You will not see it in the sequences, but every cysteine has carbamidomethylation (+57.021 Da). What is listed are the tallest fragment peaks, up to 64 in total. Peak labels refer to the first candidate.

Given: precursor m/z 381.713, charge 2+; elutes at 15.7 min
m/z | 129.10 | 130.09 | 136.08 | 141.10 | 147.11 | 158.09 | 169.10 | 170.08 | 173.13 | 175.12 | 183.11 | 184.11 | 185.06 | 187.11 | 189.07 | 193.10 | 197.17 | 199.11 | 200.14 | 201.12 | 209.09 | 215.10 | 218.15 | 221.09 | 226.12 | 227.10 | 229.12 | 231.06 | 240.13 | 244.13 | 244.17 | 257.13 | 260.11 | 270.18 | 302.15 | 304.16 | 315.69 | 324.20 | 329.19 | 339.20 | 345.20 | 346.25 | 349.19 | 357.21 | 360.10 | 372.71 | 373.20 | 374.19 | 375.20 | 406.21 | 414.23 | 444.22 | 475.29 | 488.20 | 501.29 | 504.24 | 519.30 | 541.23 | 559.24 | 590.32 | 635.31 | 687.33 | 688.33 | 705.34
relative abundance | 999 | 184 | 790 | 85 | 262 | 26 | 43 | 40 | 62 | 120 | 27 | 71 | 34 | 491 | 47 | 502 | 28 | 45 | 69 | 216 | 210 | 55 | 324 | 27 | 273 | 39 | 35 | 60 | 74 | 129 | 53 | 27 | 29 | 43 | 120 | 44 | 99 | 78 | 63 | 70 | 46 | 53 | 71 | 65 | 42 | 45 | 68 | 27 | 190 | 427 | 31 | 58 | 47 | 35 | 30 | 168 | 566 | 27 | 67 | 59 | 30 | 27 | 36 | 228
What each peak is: 147.11 [y1] | 218.15 [y2] | 349.19 [y3] | 406.21 [y4] | 519.30 [y5] | 324.20 [y6++] | 244.13 [b2] | 357.21 [b3] | 414.23 [b4] | 129.10 [y1-H2O] | 130.09 [y1-NH3] | 200.14 [y2-H2O] | 201.12 [y2-NH3] | 315.69 [y6-NH3++] | 226.12 [b2-H2O] | 227.10 [b2-NH3] | 339.20 [b3-H2O] | 199.11 [b4-NH3++] | 372.71 [p-H2O++] | 260.11 [int GMA] | 302.15 [int LGM]
Possible peptides: {"N(+0.98)KLGMAK": "firm, 99%"}
Calculated mass: 761.4106 Da
Intensity explained: 49%
Taxon: Homo sapiens
Residues whose order the peaks leave open: none

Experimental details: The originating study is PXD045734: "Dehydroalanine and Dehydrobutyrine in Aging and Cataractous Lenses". The sample is from Homo sapiens. Sample conditions: material: lens fiber cells; extract: urea-insoluble fraction. The digestion used trypsin. Fragmentation: HCD; instrument: Q Exactive.